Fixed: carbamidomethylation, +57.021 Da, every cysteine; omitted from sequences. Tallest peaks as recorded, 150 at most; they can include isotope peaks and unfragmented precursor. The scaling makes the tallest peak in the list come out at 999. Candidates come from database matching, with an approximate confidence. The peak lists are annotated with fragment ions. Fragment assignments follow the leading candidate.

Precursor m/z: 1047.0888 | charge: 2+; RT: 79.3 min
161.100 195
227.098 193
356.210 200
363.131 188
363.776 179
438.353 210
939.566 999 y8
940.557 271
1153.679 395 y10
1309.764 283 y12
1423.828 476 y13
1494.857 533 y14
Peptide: ANTQALANGVTIPIVLDQVR
Match confidence: very likely
Also possible: none
PTMs: none
Molecular formula: C91H157N27O29
Precursor error: -0.5 ppm
Matched intensity: 65%
From protein: Tryptophan synthase (ASPBRDRAFT_117296, A0A1L9UXV4)
Residues: 67-86
Protein's organism: Aspergillus brasiliensis

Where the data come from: Material from Aspergillus brasiliensis CBS 101740 was analysed. Sample details: strain: CBS 101740; material: conidia; treatment: untreated control; dose: 0 J/cm2. The protease used was trypsin. Analysis was carried out on Q Exactive HF.